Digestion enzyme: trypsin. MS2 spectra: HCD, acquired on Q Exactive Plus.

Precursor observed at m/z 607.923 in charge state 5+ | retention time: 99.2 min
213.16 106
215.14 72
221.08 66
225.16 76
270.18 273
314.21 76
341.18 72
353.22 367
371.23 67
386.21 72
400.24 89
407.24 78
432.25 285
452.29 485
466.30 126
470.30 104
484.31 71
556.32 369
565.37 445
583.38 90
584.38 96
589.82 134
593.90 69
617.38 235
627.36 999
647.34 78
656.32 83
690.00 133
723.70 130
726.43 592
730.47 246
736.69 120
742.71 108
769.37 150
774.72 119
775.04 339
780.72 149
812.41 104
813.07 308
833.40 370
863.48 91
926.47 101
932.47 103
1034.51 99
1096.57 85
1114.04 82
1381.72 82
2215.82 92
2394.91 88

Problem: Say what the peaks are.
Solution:
* 386.21 = y3 +NPR
* 556.32 = y5 +AV
* 627.36 = y6 +A
* 726.43 = y7 +V
* 863.48 = y8 +H
* 432.25 = y8²⁺
* 589.82 = y11²⁺ +IAM
* 647.34 = y12²⁺ +D
* 926.47 = y17²⁺
* 656.32 = y18³⁺ +D
* 1034.51 = y19²⁺ +T
* 690.00 = y19³⁺
* 723.70 = y20³⁺ +T
* 742.71 = y21³⁺ +G
* 780.72 = y22³⁺ +N
* 270.18 = b3 +IGV
* 484.31 = b5 +LT
* 583.38 = b6 +V
* 466.30 = b5-H2O
* 565.37 = b6-H2O
* 213.16 = int. VL
* 215.14 = int. LT
* 314.21 = int. VLT
* 371.23 = int. GVLT

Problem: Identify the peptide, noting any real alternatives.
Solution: IGVLTVLNGTTDEETAKDIAMHVAAVNPR
Conf.: 98%

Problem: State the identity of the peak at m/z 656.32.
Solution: m/z 656.32: y18³⁺, the last 18 residues (DEETAKDIAMHVAAVNPR), charge 3+.

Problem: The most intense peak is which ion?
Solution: Ion y6 is the peak at m/z 627.36: the last 6 residues (AAVNPR), charge 1+.